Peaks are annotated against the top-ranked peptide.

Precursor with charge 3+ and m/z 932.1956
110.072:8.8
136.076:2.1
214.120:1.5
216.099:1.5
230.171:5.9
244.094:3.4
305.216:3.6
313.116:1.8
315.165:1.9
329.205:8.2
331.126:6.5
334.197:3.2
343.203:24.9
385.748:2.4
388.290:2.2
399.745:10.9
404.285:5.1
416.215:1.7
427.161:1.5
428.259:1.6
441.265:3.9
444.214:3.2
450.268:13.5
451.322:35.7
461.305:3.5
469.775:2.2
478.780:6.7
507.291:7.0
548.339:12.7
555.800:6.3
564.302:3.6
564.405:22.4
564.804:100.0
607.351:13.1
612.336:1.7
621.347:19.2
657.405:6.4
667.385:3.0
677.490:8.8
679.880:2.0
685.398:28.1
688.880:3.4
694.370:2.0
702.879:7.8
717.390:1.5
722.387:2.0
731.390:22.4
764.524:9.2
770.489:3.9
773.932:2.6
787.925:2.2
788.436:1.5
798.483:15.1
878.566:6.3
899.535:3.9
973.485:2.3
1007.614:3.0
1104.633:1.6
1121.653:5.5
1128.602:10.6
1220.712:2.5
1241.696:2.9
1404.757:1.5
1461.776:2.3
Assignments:
451.322,y1
564.405,y2
677.490,y3
764.524,y4
878.566,y5
1007.614,y6
1121.653,y7
1220.712,y8
404.285,b1
461.305,b2
548.339,b3
685.398,b4
343.203,b4^2
798.483,b5
399.745,b5^2
899.535,b6
450.268,b6^2
478.780,b7^2
507.291,b8^2
1128.602,b9
564.804,b9^2
1241.696,b10
621.347,b10^2
1404.757,b11
702.879,b11^2
1461.776,b12
731.390,b12^2
787.925,b13^2
1104.633,y7-NH3
667.385,b4-H2O
334.197,b4-H2O^2
441.265,b6-H2O^2
469.775,b7-H2O^2
555.800,b9-H2O^2
612.336,b10-H2O^2
722.387,b12-H2O^2
657.405,a4
770.489,a5
214.120,int(VN)
216.099,int(TGG)
244.094,int(NE)
313.116,int(ENS-H2O)
315.165,int(NSL)
331.126,int(ENS)
444.214,int(ENSL)
110.072,imm H
136.076,imm Y
305.216,whole tag
Leading candidate: [TMTpro]-VGSHITGGDIYGIVNENSLIK[TMTpro]
ID confidence: 99%
Theoretical neutral mass: 2793.5522 Da | Species: Mus musculus | Observed mass: 2793.565 Da

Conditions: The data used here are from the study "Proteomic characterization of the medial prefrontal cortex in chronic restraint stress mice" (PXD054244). The sample derives from Mus musculus. The sample: material: medial prefrontal cortex. The proteins were cleaved with trypsin. Spectrometer: Orbitrap Fusion Lumos.